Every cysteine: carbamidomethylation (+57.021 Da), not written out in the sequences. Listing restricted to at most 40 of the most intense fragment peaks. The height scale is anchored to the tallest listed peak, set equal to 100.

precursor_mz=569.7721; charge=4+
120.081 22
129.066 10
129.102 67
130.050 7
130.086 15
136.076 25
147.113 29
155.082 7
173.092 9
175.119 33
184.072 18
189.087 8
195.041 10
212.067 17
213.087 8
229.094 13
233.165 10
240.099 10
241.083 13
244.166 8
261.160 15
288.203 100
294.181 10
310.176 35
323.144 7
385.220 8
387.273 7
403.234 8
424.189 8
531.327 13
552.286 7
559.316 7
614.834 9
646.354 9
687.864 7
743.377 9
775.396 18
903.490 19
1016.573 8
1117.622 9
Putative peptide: NNSEQAEEEQTLKEDKDLR
Confidence in the match: secure
Runners-up: none in contention
Molecular formula: C91H150N28O40
Calculated monoisotopic mass: 2275.0564 Da
Matched intensity: 44%
Backbone bonds with an ion: 11 of 18
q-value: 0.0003
Observed mass: 2275.059 Da
Order not fixed by the main ion series: S3-E8, E9-Q10
Peaks accounted for:
120.081 22 unassigned
129.066 10 unassigned
129.102 67 unassigned
130.050 7 unassigned
130.086 15 unassigned
136.076 25 unassigned
147.113 29 unassigned
155.082 7 unassigned
173.092 9 unassigned
175.119 33 y(1)
184.072 18 unassigned
189.087 8 unassigned
195.041 10 unassigned
212.067 17 b(2)-NH3
213.087 8 unassigned
229.094 13 b(2)
233.165 10 unassigned
240.099 10 unassigned
241.083 13 unassigned
244.166 8 unassigned
261.160 15 unassigned
288.203 100 y(2)
294.181 10 unassigned
310.176 35 unassigned
323.144 7 unassigned
385.220 8 y(3)-H2O
387.273 7 unassigned
403.234 8 y(3)
424.189 8 unassigned
531.327 13 y(4)
552.286 7 unassigned
559.316 7 y(9)++
614.834 9 y(10)-NH3++
646.354 9 y(5)
687.864 7 y(11)++
743.377 9 y(12)-H2O++
775.396 18 y(6)
903.490 19 y(7)
1016.573 8 y(8)
1117.622 9 y(9)

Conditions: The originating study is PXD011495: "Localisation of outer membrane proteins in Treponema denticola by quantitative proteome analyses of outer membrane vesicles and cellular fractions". The sample comes from Treponema denticola ATCC 35405. Sample details: strain: ATCC 35405. Digestion of the proteins employed trypsin. Acquisition details: instrument Q Exactive, fragmentation HCD.